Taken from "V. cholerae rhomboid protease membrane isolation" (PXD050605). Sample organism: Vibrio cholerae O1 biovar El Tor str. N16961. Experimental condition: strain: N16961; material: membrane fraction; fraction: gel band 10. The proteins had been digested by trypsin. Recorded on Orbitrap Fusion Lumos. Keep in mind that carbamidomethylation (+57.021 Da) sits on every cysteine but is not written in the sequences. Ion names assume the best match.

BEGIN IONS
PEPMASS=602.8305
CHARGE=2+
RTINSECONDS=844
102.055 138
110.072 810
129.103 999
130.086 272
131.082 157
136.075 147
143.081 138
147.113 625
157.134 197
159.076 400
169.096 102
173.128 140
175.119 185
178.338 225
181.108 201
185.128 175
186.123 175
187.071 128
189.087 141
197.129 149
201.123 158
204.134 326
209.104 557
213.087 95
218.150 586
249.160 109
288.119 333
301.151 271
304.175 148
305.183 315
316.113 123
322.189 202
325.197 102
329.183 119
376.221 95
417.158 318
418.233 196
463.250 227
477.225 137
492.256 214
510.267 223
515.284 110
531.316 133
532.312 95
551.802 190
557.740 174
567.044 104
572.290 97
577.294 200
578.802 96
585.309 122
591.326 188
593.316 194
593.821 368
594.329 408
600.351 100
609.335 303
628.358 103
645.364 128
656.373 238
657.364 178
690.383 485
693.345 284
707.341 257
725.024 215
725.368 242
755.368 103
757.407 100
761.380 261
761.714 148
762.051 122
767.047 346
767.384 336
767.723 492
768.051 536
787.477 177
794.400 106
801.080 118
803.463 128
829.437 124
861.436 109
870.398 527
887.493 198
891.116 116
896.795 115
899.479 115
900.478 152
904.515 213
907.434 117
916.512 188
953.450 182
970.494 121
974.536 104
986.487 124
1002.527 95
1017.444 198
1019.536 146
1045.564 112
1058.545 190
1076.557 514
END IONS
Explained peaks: y1 = 147.113, y2 = 204.134, y3 = 305.183, y4 = 376.221, y5 = 463.250, y6 = 577.294, y7 = 690.383, y8 = 803.463, y9 = 904.515, y10 = 1019.536, y10^2+ = 510.267, y11 = 1076.557, b2 = 186.123, b3 = 301.151, b5 = 515.284, b6 = 628.358, b8 = 829.437, b9 = 900.478, b11 = 1058.545, y1-H2O = 129.103, y1-NH3 = 130.086, y9-NH3 = 887.493, b2-NH3 = 169.096, b10-H2O^2+ = 492.256, p-H2O^2+ = 593.821
ID: KGDTILNSATGK
Probability correct: 99%
Elemental formula: C50H89N15O19
Theoretical neutral mass: 1203.6459 Da
Backbone bonds with an ion: 11 of 11
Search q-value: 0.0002
Protein: Elongation factor G 2 (fusA2, Q9KPM5)
Protein positions: 335-346
Organism: Vibrio cholerae
Observed mass: 1203.646 Da
Residues whose order the peaks leave open: none